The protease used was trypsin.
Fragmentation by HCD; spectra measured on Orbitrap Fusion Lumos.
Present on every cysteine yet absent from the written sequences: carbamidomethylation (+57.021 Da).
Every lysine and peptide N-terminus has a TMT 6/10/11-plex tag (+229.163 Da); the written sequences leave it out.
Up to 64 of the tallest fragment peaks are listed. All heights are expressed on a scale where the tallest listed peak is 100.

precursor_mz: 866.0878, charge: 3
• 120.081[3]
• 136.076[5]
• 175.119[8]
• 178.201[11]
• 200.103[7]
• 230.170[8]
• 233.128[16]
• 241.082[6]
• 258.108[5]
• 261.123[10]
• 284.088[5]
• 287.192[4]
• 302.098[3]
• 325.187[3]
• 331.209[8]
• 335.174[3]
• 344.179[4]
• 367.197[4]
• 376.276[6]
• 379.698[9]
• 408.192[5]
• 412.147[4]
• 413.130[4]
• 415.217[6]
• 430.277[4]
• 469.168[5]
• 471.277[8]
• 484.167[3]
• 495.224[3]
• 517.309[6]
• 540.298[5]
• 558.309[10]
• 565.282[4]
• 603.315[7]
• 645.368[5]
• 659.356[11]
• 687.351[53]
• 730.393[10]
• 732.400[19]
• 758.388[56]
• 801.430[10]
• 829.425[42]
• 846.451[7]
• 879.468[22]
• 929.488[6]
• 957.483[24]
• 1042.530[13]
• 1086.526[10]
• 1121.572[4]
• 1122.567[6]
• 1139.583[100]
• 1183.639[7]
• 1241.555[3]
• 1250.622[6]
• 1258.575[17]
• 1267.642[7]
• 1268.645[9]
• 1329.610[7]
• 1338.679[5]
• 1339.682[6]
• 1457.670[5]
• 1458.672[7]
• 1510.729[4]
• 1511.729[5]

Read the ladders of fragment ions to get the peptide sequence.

Precursor m/z = 866.0878, charge = 3+, neutral mass = 2595.242 Da.

In the y series, reading runs from the C-terminus and begins at water plus a proton (19.018):
y1 175.119: +156.101 = R
y? 331.209: +156.090 = perhaps R, or G + V (order unknown)
y? 430.277: +99.068 = V
y? 517.309: +87.032 = S
y? 645.368: +128.059 = Q
y? 732.400: +87.032 = S
y? 879.468: +147.068 = F
y? 1042.530: +163.062 = Y
y? 1139.583: +97.053 = P
y? 1267.642: +128.059 = Q
y? 1338.679: +71.037 = A
y? 1510.729: +172.050 = perhaps D + G (order unknown)
MH+ minus the last y ion: 1085.52 = a stretch that the mass alone does not identify

b ladder from the N-terminus, baseline proton = 1.007:
b1 287.192: +286.185 = G with the terminal +229.16
b3 471.277: +184.085 = perhaps P + S (order unknown)
b4 558.309: +87.032 = S
b5 687.351: +129.042 = E
b6 758.388: +71.037 = A
b7 829.425: +71.037 = A
b8 957.483: +128.058 = Q
b9 1086.526: +129.043 = E
b11 1258.575: +172.049 = perhaps D + G (order unknown)
b12 1329.610: +71.035 = A
b13 1457.670: +128.060 = Q

Reading, N- to C-terminus: G[gap 184.085]SEAAQE[gap 172.049]AQPYFSQSV[gap 156.090]R (unresolved stretches are given as masses).

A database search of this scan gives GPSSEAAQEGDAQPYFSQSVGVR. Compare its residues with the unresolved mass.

Gap 184.085 -> PS (184.085)
Gap 172.049 -> GD (172.048)
Gap 156.090 -> GV (156.090)
Total: 2595.240 Da calculated, 2595.242 Da from the precursor.

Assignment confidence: 99%
Matched peaks: 120.081 (imm. F), 136.076 (imm. Y), 175.119 (y1), 200.103 (int. AQ), 230.170 (cleaved tag), 233.128 (int. PY-CO), 258.108 (int. QE), 261.123 (int. PY), 284.088 (int. EGD-H2O), 287.192 (b1), 302.098 (int. EGD), 331.209 (y3), 408.192 (int. PYF), 430.277 (y4), 471.277 (b3), 495.224 (int. PYFS), 517.309 (y5), 540.298 (b4-H2O), 558.309 (b4), 645.368 (y6), 659.356 (a5), 687.351 (b5), 730.393 (a6), 732.400 (y7), 758.388 (b6), 801.430 (a7), 829.425 (b7), 879.468 (y8), 929.488 (a8), 957.483 (b8), 1042.530 (y9), 1086.526 (b9), 1121.572 (y10-H2O), 1122.567 (y10-NH3), 1139.583 (y10), 1241.555 (b11-NH3), 1250.622 (y11-NH3), 1258.575 (b11), 1267.642 (y11), 1268.645 (y11 13C), 1329.610 (b12), 1338.679 (y12), 1339.682 (y12 13C), 1457.670 (b13), 1458.672 (b13 13C), 1510.729 (y14), 1511.729 (y14 13C)